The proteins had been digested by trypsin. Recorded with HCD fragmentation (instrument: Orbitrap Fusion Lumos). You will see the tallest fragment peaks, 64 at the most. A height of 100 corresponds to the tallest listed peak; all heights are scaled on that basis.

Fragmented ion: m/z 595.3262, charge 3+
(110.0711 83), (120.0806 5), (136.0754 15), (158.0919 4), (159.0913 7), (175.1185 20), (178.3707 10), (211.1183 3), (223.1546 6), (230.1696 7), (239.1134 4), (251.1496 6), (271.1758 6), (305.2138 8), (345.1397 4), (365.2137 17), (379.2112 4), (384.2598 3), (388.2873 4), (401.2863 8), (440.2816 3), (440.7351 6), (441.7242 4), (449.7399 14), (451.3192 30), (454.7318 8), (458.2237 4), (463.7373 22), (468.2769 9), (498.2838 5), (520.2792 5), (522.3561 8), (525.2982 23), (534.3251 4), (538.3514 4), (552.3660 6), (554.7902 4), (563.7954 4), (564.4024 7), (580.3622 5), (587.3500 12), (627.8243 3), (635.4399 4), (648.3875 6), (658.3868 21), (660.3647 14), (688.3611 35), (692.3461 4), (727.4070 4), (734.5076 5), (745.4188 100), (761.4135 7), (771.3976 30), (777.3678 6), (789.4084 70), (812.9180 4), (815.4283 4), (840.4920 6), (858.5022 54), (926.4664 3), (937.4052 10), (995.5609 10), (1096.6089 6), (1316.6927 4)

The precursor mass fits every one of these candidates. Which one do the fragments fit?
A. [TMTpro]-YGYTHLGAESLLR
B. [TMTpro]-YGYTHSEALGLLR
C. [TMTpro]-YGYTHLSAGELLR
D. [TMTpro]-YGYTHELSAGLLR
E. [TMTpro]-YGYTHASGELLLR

Choice C ([TMTpro]-YGYTHLSAGELLR). b and y ions matched to peaks: 16 for A, 14 for B, 20 for C, 14 for D and 14 for E.

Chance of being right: 99%
Assigned peaks:
immonium H: 110.0711
immonium Y: 136.0754
y1-NH3: 158.0919
y1: 175.1185
TH-CO internal: 211.1183
HL-CO internal: 223.1546
TH internal: 239.1134
HL internal: 251.1496
y2-NH3: 271.1758
tag ion: 305.2138
SAGE internal: 345.1397
y3-NH3: 384.2598
y3: 401.2863
a1: 440.2816
b5-H2O²⁺: 454.7318
b5²⁺: 463.7373
b1: 468.2769
y9²⁺: 498.2838
b6²⁺: 520.2792
b2: 525.2982
b7-H2O²⁺: 554.7902
b7²⁺: 563.7954
y5: 587.3500
b9²⁺: 627.8243
y6: 658.3868
a3: 660.3647
b3: 688.3611
b10²⁺: 692.3461
y7-H2O: 727.4070
y7: 745.4188
a4: 761.4135
b4-H2O: 771.3976
b4: 789.4084
y8-H2O: 840.4920
y8: 858.5022
b5: 926.4664
y9: 995.5609
y10: 1096.6089
y12: 1316.6927